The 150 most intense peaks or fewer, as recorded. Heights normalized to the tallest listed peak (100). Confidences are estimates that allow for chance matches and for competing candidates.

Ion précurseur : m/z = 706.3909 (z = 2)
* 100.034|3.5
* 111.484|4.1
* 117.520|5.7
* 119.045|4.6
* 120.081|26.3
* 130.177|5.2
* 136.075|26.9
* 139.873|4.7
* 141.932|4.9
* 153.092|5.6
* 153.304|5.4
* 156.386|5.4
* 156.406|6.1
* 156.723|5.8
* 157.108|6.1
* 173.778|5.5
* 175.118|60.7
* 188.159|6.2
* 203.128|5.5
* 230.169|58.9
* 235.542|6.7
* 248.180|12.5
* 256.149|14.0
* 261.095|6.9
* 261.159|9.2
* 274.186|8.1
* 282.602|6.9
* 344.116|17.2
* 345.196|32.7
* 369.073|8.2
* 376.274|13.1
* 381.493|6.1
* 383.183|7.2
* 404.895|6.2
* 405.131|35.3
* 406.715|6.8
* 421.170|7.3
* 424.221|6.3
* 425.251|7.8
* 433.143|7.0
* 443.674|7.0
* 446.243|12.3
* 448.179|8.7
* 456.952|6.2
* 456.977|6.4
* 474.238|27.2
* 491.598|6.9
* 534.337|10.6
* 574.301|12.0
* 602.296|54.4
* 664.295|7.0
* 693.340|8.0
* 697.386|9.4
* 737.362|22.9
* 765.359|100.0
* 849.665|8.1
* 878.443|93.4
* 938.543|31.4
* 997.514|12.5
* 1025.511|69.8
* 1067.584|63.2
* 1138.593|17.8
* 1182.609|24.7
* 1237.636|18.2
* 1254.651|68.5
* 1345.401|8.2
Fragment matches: 175.118 (y1), 274.186 (y2), 534.337 (y4), 938.543 (y7), 1067.584 (y8), 345.196 (b1), 474.238 (b2), 602.296 (b3), 765.359 (b4), 878.443 (b5), 1025.511 (b6), 1138.593 (b7), 157.108 (y1-18), 446.243 (a2), 574.301 (a3), 737.362 (a4), 997.514 (a6), 697.386 (precursor-18^2), 261.159 (int(LF)), 421.170 (int(EQY)), 424.221 (int(YLF)), 120.081 (imm. F), 136.075 (imm. Y), 230.169 (intact tag)
Shortlist:
#1 [+229.1629]-DEQYLFLVR [0.99]
Mods: a TMT 6/10/11-plex tag on the N-terminus | Formula: C63[13C]4H103N14[15N]O18 | Precursor mass error: -2.7 ppm | Explained intensity: 65% | Backbone bonds with an ion: 8 of 8 | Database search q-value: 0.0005 | Taxon: Mus musculus | Neutral mass: 1410.767 Da | Residues the ladder does not order: none

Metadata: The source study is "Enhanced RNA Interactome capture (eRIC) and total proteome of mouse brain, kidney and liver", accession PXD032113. The sample was obtained from Mus musculus. Sample details: strain: C57BL/6J; genotype: wild type. Digest: trypsin. For these measurements the instrument was Orbitrap Fusion Lumos.